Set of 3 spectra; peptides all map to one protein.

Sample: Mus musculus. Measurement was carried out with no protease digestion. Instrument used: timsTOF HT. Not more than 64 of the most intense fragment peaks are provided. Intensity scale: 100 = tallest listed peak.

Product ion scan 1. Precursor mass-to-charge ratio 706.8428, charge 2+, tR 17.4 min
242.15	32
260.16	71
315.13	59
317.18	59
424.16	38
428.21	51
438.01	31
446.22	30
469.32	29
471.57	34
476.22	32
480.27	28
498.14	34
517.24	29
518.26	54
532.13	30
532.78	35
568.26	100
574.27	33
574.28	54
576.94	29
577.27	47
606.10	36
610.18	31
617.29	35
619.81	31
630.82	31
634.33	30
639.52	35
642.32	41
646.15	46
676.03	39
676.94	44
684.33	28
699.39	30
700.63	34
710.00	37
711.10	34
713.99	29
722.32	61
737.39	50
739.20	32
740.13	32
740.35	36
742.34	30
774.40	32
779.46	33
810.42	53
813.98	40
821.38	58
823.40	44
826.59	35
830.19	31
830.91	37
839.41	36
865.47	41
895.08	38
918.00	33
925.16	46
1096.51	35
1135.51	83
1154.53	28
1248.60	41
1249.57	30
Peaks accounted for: 260.16: y2, 317.18: y3, 446.22: y4, 574.28: y5, 810.42: y7, 642.32: y11(2+), 740.35: b6, 839.41: b7, 1096.51: b9, 577.27: b10(2+), 428.21: y4-H2O, 722.32: b6-H2O, 821.38: b7-H2O, 1135.51: b10-H2O, 568.26: b10-H2O(2+), 1248.60: b11-H2O, 1249.57: b11-NH3
Proposed peptide: EPVNYHVQEGLQ (confidence 99%)

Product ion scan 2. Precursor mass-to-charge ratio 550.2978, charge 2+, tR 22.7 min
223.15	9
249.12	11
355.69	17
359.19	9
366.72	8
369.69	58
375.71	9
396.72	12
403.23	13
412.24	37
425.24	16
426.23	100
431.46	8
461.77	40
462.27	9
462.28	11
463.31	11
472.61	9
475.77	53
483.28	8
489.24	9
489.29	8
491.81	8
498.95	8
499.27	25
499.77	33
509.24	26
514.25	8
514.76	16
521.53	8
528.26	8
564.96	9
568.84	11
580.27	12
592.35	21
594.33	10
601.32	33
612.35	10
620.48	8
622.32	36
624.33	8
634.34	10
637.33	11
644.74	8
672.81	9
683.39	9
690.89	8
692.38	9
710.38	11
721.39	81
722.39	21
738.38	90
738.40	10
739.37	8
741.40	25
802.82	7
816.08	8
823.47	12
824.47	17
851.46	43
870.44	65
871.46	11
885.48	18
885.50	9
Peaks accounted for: 499.27: y4, 612.35: y5, 741.40: y6, 870.44: y7, 499.77: y8(2+), 359.19: b3, 601.32: b5, 738.38: b6, 369.69: b6(2+), 851.46: b7, 426.23: b7(2+), 475.77: b8(2+), 710.38: a6, 823.47: a7, 509.24: internal-EELH
Proposed peptide: TKEELHLVM (confidence 99%)

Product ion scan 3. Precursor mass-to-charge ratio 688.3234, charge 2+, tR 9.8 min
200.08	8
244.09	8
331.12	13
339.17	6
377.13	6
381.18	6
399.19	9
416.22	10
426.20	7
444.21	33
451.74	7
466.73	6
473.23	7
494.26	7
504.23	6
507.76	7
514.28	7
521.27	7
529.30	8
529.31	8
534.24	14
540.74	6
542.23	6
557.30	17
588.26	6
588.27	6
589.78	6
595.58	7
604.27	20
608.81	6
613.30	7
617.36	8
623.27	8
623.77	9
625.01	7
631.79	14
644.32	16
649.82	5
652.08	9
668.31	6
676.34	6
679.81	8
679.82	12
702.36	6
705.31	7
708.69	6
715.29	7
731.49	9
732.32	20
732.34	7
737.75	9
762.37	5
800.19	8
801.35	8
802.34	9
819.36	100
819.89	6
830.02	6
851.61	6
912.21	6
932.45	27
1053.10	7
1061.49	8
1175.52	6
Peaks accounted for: 377.13: y3, 604.27: y5, 732.32: y6, 819.36: y7, 932.45: y8, 466.73: y8(2+), 1061.49: y9, 1175.52: y10, 588.27: y10(2+), 631.79: y11(2+), 444.21: b4, 557.30: b5, 644.32: b6, 715.29: y6-NH3, 801.35: y7-H2O, 802.34: y7-NH3, 623.27: y11-NH3(2+), 426.20: b4-H2O, 613.30: b11-H2O(2+), 416.22: a4, 529.30: a5, 679.81: parent-NH3(2+), 331.12: internal-SNE, 623.77: y11-NH3(2+) M+1
Proposed peptide: LSNELSQARDEN (confidence 99%)

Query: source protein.
Ezrin (Ezr, P26040).

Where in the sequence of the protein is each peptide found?
TKEELHLVM (459-467), EPVNYHVQEGLQ (479-490), LSNELSQARDEN (534-545).

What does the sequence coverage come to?
Residues covered: 33; residues in the protein: 586; coverage: 6%.